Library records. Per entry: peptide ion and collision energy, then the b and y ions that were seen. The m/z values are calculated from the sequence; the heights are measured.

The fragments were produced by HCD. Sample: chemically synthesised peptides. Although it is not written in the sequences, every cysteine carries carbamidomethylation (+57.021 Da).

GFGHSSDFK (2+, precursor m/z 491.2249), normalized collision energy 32
294.181  100 = y2; 147.113  39 = y1; 688.269  38 = b7; 583.272  32 = y5; 777.353  26 = y7; 389.180  18 = y7^2; 360.669  16 = y6^2; 399.178  14 = b4; 205.097  12 = b2; 486.210  10 = b5
720.331  9 = y6; 496.240  7 = y4; 462.714  7 = y8^2; 835.337  5 = b8; 573.242  3 = b6; 262.119  3 = b3; 409.208  2 = y3; 344.638  1 = b7^2

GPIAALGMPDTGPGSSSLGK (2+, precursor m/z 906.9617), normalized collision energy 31
1102.537  100 = y12; 1290.599  46 = y14; 410.240  33 = b5; 268.166  27 = b3; 890.458  27 = y10; 155.081  25 = b2; 339.203  23 = b4; 789.410  19 = y9; 523.324  19 = b6; 1403.683  18 = y15
732.389  18 = y8; 711.386  15 = b8; 580.345  15 = b7; 1233.578  14 = y13; 204.134  9 = y2; 1474.721  9 = y16; 491.282  7 = y5; 551.772  6 = y12^2; 404.250  6 = y4; 147.113  6 = y1
1005.485  5 = y11; 578.314  4 = y6; 1545.758  4 = y17; 1235.609  3 = b14; 317.218  3 = y3; 1024.513  2 = b11

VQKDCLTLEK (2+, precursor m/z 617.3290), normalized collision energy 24
1006.524  100 = y8; 228.134  73 = b2; 503.766  61 = y8^2; 878.429  48 = y7; 567.795  40 = y9^2; 763.402  14 = y6; 147.113  14 = y1; 1087.545  10 = b9; 276.155  10 = y2; 471.256  9 = b4
490.287  9 = y4; 389.239  8 = y3; 958.503  6 = b8; 845.419  4 = b7; 356.229  4 = b3; 744.371  4 = b6; 603.371  3 = y5; 544.276  3 = b9^2; 1134.582  2 = y9; 631.287  2 = b5
479.755  1 = b8^2

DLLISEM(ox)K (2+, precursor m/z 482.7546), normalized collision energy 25
229.118  100 = b2; 623.307  94 = y5; 510.223  76 = y4; 736.391  75 = y6; 342.202  50 = b3; 368.699  15 = y6^2; 294.148  9 = y2; 455.286  5 = b4; 423.191  4 = y3; 147.113  1 = y1
312.157  1 = y5^2; 425.241  1 = y7^2; 542.318  1 = b5; 818.396  1 = b7; 849.475  1 = y7

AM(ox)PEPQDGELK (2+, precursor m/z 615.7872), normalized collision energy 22
506.751  100 = y9^2; 1012.495  95 = y9; 219.080  48 = b2; 786.399  16 = y7; 445.175  6 = b4; 580.269  4 = y10^2; 446.261  2 = y4; 260.197  1 = y2; 393.703  1 = y7^2; 915.442  1 = y8
147.113  1 = y1; 561.288  1 = y5; 1084.462  1 = b10; 971.378  1 = b9; 316.133  1 = b3; 785.313  1 = b7; 689.346  1 = y6; 670.286  1 = b6; 458.225  1 = y8^2; 389.239  1 = y3
542.228  1 = b5

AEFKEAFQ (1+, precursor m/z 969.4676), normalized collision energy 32
605.293  100 = b5; 676.330  80 = b6; 201.087  57 = b2; 476.250  55 = b4; 348.155  35 = b3; 823.398  34 = b7; 622.320  26 = y5; 769.388  18 = y6; 294.145  17 = y2; 147.076  15 = y1
365.182  9 = y3; 494.225  3 = y4

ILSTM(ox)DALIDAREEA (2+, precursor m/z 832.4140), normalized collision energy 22
690.305  100 = y6; 719.330  69 = y13^2; 803.389  65 = y7; 787.890  48 = b14^2; 227.175  43 = b2; 575.278  39 = y5; 916.473  34 = y8; 1437.653  32 = y13; 861.439  27 = b8; 748.355  25 = b7
974.523  22 = b9; 1102.537  22 = y10; 775.872  21 = y14^2; 504.241  21 = y4; 675.814  18 = y12^2; 987.511  16 = y9; 723.369  13 = b13^2; 314.207  12 = b3; 677.317  12 = b6; 1249.573  11 = y11
1089.550  10 = b10; 1350.621  9 = y12; 562.291  8 = b5; 625.290  7 = y11^2; 348.140  5 = y3; 1160.587  4 = b11; 658.848  3 = b12^2; 1316.688  3 = b12; 415.255  3 = b4; 219.098  2 = y2
1445.730  1 = b13; 1550.737  1 = y14

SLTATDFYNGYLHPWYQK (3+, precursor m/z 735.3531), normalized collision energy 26
1002.468  100 = y16^2; 916.426  90 = y14^2; 201.123  51 = b2; 951.944  50 = y15^2; 721.367  48 = y5; 865.902  41 = y13^2; 808.388  30 = y12^2; 302.171  20 = b3; 858.426  16 = y6; 653.322  9 = y10^2
438.235  8 = y3; 147.113  8 = y1; 1305.637  7 = y10; 971.510  7 = y7; 1191.595  6 = y9; 373.208  5 = b4; 1468.701  4 = y11; 474.256  4 = b5; 275.171  4 = y2; 624.314  3 = y4
589.283  2 = b6; 596.301  2 = y9^2; 429.716  1 = y6^2

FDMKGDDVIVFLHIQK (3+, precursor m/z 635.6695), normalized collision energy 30
908.382  100 = b8; 785.467  90 = y6; 884.535  75 = y7; 1021.466  44 = b9; 525.314  41 = y4; 638.398  35 = y5; 809.313  35 = b7; 442.771  21 = y7^2; 393.237  18 = y6^2; 759.376  16 = b13^2
1120.534  14 = b10; 388.255  14 = y3; 147.113  13 = y1; 997.619  13 = y8; 263.103  12 = b2; 756.433  12 = y13^2; 275.171  10 = y2; 692.385  9 = y12^2; 499.313  8 = y8^2; 405.160  8 = b7^2
821.953  7 = y14^2; 879.948  7 = b15^2; 319.703  6 = y5^2; 560.771  6 = b10^2; 694.286  5 = b6; 511.237  5 = b9^2; 454.695  5 = b8^2; 879.466  4 = y15^2; 815.919  4 = b14^2; 263.161  3 = y4^2
1380.687  3 = b12; 1267.603  3 = b11; 394.143  1 = b3; 522.238  1 = b4; 548.847  1 = y9^2; 579.260  1 = b5

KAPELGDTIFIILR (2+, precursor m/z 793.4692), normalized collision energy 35
288.203  100 = y2; 1047.620  99 = y9; 693.903  88 = y12^2; 1160.704  79 = y10; 175.119  75 = y1; 661.440  36 = y5; 875.571  32 = y7; 990.598  27 = y8; 1289.746  26 = y11; 1386.799  24 = y12
774.524  20 = y6; 401.287  12 = y3; 200.139  11 = b2; 514.371  10 = y4; 729.422  9 = y13^2; 1457.836  9 = y13

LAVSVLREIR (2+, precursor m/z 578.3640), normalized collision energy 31
288.203  100 = y2; 868.525  83 = b8; 175.119  34 = y1; 185.128  20 = b2; 981.609  19 = b9; 486.303  8 = y8^2; 284.197  7 = b3; 521.822  6 = y9^2; 739.482  6 = b7; 872.531  5 = y7
417.246  4 = y3; 371.229  4 = b4; 436.769  2 = y7^2; 686.431  2 = y5; 573.347  2 = y4